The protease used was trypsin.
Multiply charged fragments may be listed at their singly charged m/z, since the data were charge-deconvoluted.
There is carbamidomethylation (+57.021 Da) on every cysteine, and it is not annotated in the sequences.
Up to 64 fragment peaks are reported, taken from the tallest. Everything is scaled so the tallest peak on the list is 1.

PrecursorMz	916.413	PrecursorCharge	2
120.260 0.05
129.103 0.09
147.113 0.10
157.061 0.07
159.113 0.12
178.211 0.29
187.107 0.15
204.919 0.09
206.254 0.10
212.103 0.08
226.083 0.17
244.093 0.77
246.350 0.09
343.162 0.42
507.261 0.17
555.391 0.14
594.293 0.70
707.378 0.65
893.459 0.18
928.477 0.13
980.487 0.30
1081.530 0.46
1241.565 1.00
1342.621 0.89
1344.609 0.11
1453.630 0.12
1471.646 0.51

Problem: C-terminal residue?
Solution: Residue: lysine (K).

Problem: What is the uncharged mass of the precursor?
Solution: 1830.811 Da, from (m/z − 1.00728) × 2.

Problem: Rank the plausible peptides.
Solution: SSSVETCTSWLSSCLK, 0.99

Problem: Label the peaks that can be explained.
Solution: 147.113 [y1], 507.261 [y4], 594.293 [y5], 707.378 [y6], 893.459 [y7], 980.487 [y8], 1081.530 [y9], 1241.565 [y10], 1342.621 [y11], 1471.646 [y12], 129.103 [y1-H2O], 1453.630 [y12-H2O], 157.061 [b2-H2O], 244.093 [b3-H2O], 343.162 [b4-H2O], 159.113 [int. SV-CO], 187.107 [int. SV]

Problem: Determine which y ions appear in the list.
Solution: y1, y4, y5, y6, y7, y8, y9, y10, y11 and y12.